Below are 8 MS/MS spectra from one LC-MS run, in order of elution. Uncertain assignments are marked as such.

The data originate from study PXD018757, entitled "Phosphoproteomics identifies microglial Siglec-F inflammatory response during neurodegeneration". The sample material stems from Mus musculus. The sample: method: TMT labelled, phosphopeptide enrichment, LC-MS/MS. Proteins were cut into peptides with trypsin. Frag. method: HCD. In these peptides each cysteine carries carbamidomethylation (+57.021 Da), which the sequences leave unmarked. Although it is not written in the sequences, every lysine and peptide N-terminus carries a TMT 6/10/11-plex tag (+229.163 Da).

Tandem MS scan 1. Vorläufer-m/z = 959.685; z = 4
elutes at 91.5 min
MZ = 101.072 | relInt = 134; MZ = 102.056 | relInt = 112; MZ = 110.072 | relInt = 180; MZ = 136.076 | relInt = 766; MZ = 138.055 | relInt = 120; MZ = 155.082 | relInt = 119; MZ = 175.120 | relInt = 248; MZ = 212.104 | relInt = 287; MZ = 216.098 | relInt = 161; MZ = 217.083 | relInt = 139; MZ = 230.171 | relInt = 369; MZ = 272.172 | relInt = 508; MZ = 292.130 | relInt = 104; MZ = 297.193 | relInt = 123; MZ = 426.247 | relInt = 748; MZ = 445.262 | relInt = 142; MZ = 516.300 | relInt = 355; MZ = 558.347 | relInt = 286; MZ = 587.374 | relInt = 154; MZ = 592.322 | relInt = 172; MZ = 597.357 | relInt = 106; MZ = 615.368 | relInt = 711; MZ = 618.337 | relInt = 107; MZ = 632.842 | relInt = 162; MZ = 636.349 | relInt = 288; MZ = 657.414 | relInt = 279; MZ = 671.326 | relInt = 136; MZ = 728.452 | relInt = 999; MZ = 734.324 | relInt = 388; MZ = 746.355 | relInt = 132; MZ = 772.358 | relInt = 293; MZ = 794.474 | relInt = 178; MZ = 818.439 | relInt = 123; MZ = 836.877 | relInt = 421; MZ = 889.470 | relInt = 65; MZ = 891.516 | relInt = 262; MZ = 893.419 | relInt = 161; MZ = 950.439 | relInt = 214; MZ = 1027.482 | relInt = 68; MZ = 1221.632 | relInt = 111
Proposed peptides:
  SQLVHGCSQDSDELNPGGLGSAGGVGS[+79.9663]PEPPTS[+79.9663]PR | moderate
  SQLVHGCSQDSDELNPGGLGS[+79.9663]AGGVGSPEPPTS[+79.9663]PR | very weak
  SQLVHGCSQDSDELNPGGLGSAGGVGS[+79.9663]PEPPT[+79.9663]SPR | very weak
Observed mass: 3834.711 Da
Ion assignments for the leading candidate: 175.12 -> y1 | 272.17 -> y2 | 734.32 -> y6 | 445.26 -> b2 | 558.35 -> b3 | 657.41 -> b4 | 794.47 -> b5 | 426.25 -> b6(2+) | 671.33 -> b10(2+) | 772.36 -> b12(2+) | 836.88 -> b13(2+) | 893.42 -> b14(2+) | 950.44 -> b15(2+) | 1027.48 -> b17(2+) | 636.35 -> y6-98 | 155.08 -> internal PG | 212.10 -> internal NP | 216.10 -> internal SQ | 101.07 -> Q immonium | 102.06 -> E immonium | 110.07 -> H immonium | 230.17 -> cleaved tag

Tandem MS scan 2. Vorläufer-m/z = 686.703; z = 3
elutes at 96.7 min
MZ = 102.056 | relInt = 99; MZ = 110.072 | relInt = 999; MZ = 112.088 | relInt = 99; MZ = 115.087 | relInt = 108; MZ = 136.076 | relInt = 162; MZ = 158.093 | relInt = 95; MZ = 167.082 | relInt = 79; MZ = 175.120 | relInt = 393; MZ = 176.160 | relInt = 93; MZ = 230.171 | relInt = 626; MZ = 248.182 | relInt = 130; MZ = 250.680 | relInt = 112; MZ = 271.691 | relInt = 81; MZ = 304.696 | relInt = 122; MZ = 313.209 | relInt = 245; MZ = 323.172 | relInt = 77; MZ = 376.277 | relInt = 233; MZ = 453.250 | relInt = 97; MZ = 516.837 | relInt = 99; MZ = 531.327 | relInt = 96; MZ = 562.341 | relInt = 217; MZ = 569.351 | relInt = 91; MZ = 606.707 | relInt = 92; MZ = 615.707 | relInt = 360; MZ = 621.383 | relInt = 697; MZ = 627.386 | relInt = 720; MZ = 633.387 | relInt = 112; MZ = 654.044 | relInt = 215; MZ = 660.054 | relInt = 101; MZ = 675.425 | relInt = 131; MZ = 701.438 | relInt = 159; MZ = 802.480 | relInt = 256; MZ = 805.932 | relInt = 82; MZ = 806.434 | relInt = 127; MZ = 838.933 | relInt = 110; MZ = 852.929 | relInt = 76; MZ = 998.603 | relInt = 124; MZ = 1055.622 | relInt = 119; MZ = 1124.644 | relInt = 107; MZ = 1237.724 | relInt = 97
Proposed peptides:
  RRT[+79.9663]LS[+79.9663]GPVTGLLATAR | very strong
Bonds covered: 7 of 15 | Observed mass: 2057.087 Da
Ion assignments: 175.12 -> y1 | 531.33 -> y5 | 701.44 -> y7 | 802.48 -> y8 | 998.60 -> y10 | 1055.62 -> y11 | 271.69 -> b2(2+) | 158.09 -> y1-17 | 627.39 -> y6-17 | 1124.64 -> y12-98 | 1237.72 -> y13-98 | 313.21 -> b3-98(2+) | 453.25 -> b5-98(2+) | 654.04 -> precursor-98(3+) | 112.09 -> R-17 immonium | 230.17 -> cleaved tag

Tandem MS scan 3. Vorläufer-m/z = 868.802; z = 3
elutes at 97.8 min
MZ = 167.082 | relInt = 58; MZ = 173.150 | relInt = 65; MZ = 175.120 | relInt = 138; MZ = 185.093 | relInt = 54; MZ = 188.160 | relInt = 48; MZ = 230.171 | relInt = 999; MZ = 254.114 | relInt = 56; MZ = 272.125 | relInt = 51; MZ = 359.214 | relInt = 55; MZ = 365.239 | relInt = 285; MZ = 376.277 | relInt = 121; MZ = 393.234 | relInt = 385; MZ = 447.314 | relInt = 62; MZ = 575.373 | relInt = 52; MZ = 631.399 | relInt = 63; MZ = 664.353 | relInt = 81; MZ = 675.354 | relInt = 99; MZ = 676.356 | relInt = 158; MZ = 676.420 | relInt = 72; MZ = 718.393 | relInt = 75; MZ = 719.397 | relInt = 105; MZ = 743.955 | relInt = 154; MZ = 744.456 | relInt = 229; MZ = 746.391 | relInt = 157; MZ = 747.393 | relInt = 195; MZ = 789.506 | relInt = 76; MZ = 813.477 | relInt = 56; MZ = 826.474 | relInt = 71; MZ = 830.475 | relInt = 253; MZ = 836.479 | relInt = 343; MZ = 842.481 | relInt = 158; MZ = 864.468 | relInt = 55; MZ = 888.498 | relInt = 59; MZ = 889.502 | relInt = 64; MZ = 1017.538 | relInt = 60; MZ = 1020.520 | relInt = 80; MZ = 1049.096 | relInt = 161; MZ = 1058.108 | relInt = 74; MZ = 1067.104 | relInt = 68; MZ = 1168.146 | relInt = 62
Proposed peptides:
  YPSSISSS[+79.9663]PQKDLTQAK | moderate
  YPSSISS[+79.9663]SPQKDLTQAK | very weak
Observed mass: 2603.384 Da
Ion assignments for the leading candidate: 376.28 -> y1 | 447.31 -> y2 | 575.37 -> y3 | 676.42 -> y4 | 789.51 -> y5 | 631.40 -> y7(2+) | 743.96 -> y9(2+) | 393.23 -> b1 | 664.35 -> b4 | 864.47 -> b6 | 1020.52 -> b8-98 | 365.24 -> a1 | 836.48 -> a6 | 254.11 -> internal PSS-18 | 272.13 -> internal PSS | 230.17 -> cleaved tag | 744.46 -> y9(2+)+i

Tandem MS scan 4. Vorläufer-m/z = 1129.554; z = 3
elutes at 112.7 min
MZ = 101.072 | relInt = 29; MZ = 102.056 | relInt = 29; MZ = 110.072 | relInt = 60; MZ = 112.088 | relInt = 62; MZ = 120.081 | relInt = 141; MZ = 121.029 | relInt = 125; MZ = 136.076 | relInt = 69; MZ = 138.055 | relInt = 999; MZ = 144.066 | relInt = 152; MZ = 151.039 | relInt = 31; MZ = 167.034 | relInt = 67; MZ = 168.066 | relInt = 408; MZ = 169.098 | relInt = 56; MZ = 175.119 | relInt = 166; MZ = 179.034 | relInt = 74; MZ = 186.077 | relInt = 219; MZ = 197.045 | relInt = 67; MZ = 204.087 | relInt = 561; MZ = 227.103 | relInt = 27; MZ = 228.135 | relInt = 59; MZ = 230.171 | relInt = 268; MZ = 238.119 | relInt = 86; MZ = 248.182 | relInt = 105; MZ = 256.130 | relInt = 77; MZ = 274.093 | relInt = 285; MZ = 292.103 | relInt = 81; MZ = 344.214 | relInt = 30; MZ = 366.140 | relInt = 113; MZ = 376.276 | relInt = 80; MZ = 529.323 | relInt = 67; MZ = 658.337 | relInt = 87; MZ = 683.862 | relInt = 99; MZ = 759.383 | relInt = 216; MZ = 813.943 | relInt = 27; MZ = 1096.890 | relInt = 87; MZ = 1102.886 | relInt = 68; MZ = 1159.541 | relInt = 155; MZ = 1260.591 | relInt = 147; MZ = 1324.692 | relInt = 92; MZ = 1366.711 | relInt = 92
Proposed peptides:
  NQGETPTSDTPGTFFLPASLSANNT[+79.9663]PTRR | weak
  NQGETPTSDTPGTFFLPASLS[+79.9663]ANNTPTRR | very weak
  NQGETPTSDTPGTFFLPAS[+79.9663]LSANNTPTRR | very weak
Observed mass: 3385.640 Da
Ion assignments for the leading candidate: 175.12 -> y1 | 529.32 -> y4 | 344.21 -> b1 | 658.34 -> b4 | 759.38 -> b5 | 1159.54 -> b9 | 1260.59 -> b10 | 1366.71 -> y13-98 | 683.86 -> y13-98(2+) | 813.94 -> y15-98(2+) | 1096.89 -> precursor-98(3+) | 238.12 -> internal TPG-18 | 256.13 -> internal TPG | 101.07 -> Q immonium | 102.06 -> E immonium | 112.09 -> R-17 immonium | 120.08 -> F immonium | 230.17 -> cleaved tag

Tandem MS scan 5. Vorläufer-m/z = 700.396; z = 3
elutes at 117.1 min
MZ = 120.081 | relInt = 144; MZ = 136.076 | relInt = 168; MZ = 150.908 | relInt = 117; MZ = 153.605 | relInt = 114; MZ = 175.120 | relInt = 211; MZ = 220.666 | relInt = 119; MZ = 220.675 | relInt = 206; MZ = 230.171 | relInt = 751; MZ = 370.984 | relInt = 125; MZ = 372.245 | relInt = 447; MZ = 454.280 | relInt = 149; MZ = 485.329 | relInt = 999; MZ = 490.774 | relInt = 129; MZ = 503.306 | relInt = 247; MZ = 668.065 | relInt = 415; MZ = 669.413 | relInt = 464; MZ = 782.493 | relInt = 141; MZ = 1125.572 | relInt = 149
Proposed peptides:
  AALPSLTNPPSLS[+79.9663]PIRR | weak
  AALPSLTNPPS[+79.9663]LSPIRR | very weak
Observed mass: 2098.166 Da
Ion assignments for the leading candidate: 175.12 -> y1 | 372.25 -> b2 | 485.33 -> b3 | 669.41 -> b5 | 782.49 -> b6 | 454.28 -> y8-98(2+) | 230.17 -> cleaved tag

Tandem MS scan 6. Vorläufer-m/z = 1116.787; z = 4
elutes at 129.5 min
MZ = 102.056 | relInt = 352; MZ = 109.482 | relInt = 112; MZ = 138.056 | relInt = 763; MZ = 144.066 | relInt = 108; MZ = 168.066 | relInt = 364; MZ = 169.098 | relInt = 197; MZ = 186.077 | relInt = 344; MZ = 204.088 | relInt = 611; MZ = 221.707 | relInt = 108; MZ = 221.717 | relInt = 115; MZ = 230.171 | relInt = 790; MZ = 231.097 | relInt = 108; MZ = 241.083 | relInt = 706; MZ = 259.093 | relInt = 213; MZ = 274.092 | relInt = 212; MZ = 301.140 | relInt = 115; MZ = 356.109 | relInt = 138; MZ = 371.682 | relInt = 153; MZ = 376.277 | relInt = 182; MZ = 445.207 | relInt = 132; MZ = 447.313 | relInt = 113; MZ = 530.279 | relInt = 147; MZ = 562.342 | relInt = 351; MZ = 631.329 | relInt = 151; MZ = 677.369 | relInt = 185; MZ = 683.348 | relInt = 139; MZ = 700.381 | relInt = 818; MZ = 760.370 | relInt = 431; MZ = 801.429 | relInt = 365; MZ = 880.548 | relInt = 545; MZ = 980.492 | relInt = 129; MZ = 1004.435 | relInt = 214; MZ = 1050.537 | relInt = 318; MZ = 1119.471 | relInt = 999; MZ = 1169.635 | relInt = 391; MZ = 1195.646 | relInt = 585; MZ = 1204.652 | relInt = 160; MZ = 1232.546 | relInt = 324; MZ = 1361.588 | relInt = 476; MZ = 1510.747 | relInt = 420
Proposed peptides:
  EGNTEEDDLEEEEDLPAASKLT[+79.9663]PEDSPALTPPSPFR | moderate
  EGNTEEDDLEEEEDLPAAS[+79.9663]KLTPEDSPALTPPSPFR | very weak
Observed mass: 4463.119 Da
Ion assignments for the leading candidate: 700.38 -> y6 | 801.43 -> y7 | 1169.64 -> y11 | 1510.75 -> y14 | 530.28 -> b3 | 631.33 -> b4 | 760.37 -> b5 | 1004.44 -> b7 | 1119.47 -> b8 | 1232.55 -> b9 | 1361.59 -> b10 | 683.35 -> y6-17 | 1195.65 -> y21-98(2+) | 169.10 -> internal PA | 231.10 -> internal TE | 241.08 -> internal EE-18 | 259.09 -> internal EE | 102.06 -> E immonium | 230.17 -> cleaved tag

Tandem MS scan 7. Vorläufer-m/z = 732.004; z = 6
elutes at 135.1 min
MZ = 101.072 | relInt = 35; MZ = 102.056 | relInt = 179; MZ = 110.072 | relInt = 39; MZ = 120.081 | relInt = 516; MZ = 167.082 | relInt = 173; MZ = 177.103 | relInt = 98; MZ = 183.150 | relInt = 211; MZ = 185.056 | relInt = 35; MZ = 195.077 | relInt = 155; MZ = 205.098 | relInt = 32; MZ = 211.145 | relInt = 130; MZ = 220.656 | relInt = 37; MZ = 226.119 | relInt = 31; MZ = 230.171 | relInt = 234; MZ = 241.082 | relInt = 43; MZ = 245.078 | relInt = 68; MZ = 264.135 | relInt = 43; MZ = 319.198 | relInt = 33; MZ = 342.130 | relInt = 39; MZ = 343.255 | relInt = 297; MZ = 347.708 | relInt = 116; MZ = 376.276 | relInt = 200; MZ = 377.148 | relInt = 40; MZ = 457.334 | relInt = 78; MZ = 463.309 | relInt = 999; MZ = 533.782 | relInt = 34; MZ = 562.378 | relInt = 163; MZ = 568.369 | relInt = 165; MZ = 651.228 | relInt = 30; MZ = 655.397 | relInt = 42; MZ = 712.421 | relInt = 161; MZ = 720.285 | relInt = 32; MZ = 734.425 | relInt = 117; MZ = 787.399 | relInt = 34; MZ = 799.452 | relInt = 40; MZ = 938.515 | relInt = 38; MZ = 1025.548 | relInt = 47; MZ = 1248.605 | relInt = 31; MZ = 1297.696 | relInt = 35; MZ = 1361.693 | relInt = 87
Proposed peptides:
  LPQSGSQSSM[+15.9949]IPS[+79.9663]PPEDDEEEDNDEPLLSGFGDVSK | strong
Bonds covered: 13 of 35 | Observed mass: 4385.980 Da
Ion assignments: 376.28 -> y1 | 463.31 -> y2 | 562.38 -> y3 | 734.43 -> y5 | 938.52 -> y7 | 1025.55 -> y8 | 343.26 -> b1 | 568.37 -> b3 | 655.40 -> b4 | 712.42 -> b5 | 799.45 -> b6 | 1248.61 -> b10 | 1361.69 -> b11 | 1297.70 -> b11-64 | 177.10 -> internal GF-28 | 183.15 -> internal IP-28 | 205.10 -> internal GF | 211.15 -> internal IP | 226.12 -> internal PQ | 245.08 -> internal ED | 342.13 -> internal PED | 377.15 -> internal GFGD | 101.07 -> Q immonium | 102.06 -> E immonium | 120.08 -> F immonium | 230.17 -> cleaved tag

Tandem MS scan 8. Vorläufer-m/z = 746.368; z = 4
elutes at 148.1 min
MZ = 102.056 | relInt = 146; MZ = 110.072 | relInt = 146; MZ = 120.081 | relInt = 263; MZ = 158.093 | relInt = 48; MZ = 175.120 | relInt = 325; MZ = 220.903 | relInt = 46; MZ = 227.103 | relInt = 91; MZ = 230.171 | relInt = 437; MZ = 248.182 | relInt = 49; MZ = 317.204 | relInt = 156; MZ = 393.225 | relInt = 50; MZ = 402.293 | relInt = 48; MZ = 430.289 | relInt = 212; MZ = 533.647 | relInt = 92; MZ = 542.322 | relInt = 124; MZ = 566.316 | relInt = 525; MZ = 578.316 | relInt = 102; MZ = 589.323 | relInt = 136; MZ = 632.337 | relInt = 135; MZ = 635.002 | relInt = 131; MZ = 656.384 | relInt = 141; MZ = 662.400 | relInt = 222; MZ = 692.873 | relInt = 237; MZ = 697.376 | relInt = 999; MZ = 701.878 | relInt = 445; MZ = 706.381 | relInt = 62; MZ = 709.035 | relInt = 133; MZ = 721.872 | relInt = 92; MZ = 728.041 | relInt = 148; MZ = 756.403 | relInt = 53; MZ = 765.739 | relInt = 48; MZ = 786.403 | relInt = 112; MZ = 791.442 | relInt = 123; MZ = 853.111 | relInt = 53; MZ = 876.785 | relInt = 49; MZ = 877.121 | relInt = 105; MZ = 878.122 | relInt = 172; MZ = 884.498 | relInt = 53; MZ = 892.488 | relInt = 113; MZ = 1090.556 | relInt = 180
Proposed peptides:
  SLPELDRDKS[+79.9663]DS[+79.9663]ETEGLVFAR | moderate
  SLPELDRDKS[+79.9663]DSET[+79.9663]EGLVFAR | very weak
Observed mass: 2981.443 Da
Ion assignments for the leading candidate: 175.12 -> y1 | 393.23 -> y3 | 662.40 -> y6 | 791.44 -> y7 | 892.49 -> y8 | 317.20 -> b1 | 430.29 -> b2 | 656.38 -> b4 | 884.50 -> b6 | 578.32 -> b8(2+) | 158.09 -> y1-17 | 1090.56 -> y10-98 | 402.29 -> a2 | 721.87 -> precursor-98(4+) | 102.06 -> E immonium | 120.08 -> F immonium | 230.17 -> cleaved tag